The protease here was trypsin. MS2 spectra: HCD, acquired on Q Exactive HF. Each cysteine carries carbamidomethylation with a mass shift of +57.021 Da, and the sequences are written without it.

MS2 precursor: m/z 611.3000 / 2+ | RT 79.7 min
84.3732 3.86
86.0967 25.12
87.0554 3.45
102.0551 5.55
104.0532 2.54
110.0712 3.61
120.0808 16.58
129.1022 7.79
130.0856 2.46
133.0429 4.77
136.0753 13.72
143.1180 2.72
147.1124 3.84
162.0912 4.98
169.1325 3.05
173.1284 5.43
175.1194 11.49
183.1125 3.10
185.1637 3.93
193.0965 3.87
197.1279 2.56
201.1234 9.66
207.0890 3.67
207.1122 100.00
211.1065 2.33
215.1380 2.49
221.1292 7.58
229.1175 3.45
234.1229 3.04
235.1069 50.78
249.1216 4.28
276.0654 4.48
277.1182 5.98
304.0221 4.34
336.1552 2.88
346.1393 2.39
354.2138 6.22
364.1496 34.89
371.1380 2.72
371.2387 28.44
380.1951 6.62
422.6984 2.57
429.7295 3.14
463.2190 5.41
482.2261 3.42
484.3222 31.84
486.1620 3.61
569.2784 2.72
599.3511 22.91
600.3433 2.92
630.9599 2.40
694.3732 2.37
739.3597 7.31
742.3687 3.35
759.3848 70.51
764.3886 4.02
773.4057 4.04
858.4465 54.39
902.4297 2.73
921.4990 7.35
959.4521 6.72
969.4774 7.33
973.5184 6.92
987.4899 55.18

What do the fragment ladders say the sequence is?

Precursor m/z = 611.3000, charge = 2+, neutral mass = 1220.585 Da.

Series: y; read from: C-terminus; start: water plus a proton (19.018):
y1 175.1194: +156.1016 = R
y3 371.2387: +196.1193 = possibly P + V
y4 484.3222: +113.0835 = L/I
y5 599.3511: +115.0289 = D
y6 759.3848: +160.0337 = C(+57.02)
y7 858.4465: +99.0617 = V
y8 987.4899: +129.0434 = E
MH+ minus the last y ion: 234.10 = possibly A + Y, or F + S, or H + P

b series | from N-terminus | start H+ (1.007):
b2 235.1069: +234.0996 = possibly A + Y, or F + S, or H + P
b3 364.1496: +129.0427 = E
b4 463.2190: +99.0694 = V

Reading, N- to C-terminus: [234.0996]EVCDL[196.1193]R (unresolved stretches are given as masses). Any L could be I.

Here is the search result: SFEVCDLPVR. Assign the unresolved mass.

234.0996: SF, 234.100 by calculation
196.1193: PV, 196.121 by calculation
Its calculated mass is 1220.586 Da, and the precursor gives 1220.585.

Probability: 99%
Explained peaks:
mz,ion
175.1194,y1+
371.2387,y3+
484.3222,y4+
599.3511,y5+
759.3848,y6+
380.1951,y6++
858.4465,y7+
429.7295,y7++
987.4899,y8+
235.1069,b2+
364.1496,b3+
463.2190,b4+
354.2138,y3-NH3+
969.4774,y8-H2O+
346.1393,b3-H2O+
207.1122,a2+
336.1552,a3+
169.1325,internal PV-CO
197.1279,internal PV
201.1234,internal EV-CO
211.1065,internal EV-H2O
229.1175,internal EV
249.1216,internal FE-CO
276.0654,internal CD
277.1182,internal FE
86.0967,immonium L/I
102.0551,immonium E
120.0808,immonium F
133.0429,immonium C(cam)